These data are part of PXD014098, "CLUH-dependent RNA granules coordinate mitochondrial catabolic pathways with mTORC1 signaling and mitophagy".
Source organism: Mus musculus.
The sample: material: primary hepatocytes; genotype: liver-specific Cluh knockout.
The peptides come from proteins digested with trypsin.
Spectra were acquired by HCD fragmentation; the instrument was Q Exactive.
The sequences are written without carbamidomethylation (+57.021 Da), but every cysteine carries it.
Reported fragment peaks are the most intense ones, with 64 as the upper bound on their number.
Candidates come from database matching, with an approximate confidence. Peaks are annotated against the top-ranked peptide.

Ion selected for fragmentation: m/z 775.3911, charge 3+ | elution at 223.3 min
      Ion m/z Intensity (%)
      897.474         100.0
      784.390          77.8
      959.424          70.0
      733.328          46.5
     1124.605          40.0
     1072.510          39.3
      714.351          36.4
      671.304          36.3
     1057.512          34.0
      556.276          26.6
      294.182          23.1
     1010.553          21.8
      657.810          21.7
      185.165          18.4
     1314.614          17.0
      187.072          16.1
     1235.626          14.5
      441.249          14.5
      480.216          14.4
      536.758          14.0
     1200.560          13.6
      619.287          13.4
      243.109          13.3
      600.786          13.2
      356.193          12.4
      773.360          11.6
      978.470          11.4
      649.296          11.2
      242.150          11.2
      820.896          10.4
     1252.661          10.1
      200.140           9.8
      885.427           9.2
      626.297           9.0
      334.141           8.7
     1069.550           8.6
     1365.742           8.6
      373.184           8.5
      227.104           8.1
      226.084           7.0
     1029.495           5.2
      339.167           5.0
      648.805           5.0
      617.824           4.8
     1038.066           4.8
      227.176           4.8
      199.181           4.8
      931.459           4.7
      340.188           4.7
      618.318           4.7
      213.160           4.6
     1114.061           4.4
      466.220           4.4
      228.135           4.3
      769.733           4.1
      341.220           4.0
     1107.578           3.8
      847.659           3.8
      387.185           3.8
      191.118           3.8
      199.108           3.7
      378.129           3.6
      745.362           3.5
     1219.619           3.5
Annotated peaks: {"294.18": "y2 +FK", "441.25": "y3 +F", "556.28": "y4 +D", "671.30": "y5 +D", "784.39": "y6 +L", "897.47": "y7 +L", "1010.55": "y8 +L", "1124.61": "y9 +N", "1252.66": "y10 +Q", "1365.74": "y11 +L", "1069.55": "y17^2", "187.07": "b2 +DA", "334.14": "b3 +F", "619.29": "b5 +ER", "733.33": "b6 +N", "959.42": "b8 +PE", "480.22": "b8^2", "1072.51": "b9 +L", "536.76": "b9^2", "1200.56": "b10 +Q", "600.79": "b10^2", "1314.61": "b11 +N", "657.81": "b11^2", "714.35": "b12^2 +L", "1107.58": "y9-NH3", "1235.63": "y10-NH3", "617.82": "y10-H2O^2", "618.32": "y10-NH3^2", "648.81": "b11-H2O^2", "649.30": "b11-NH3^2", "199.11": "internal PE-CO", "199.18": "internal LL-CO", "200.14": "internal NL-CO", "227.10": "internal PE", "227.18": "internal LL", "228.14": "internal NL", "242.15": "internal LQ", "243.11": "internal QN", "340.19": "internal PEL", "341.22": "internal NLL", "356.19": "internal LQN", "378.13": "internal DDF"}
Candidates, best first:
1. DAFERNPELQNLLLDDFFK	99%
Modifications: none; Calculated monoisotopic mass: 2323.1485 Da; Precursor error: +1.3 ppm; Intensity explained: 82%; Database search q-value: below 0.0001; Observed mass: 2323.151 Da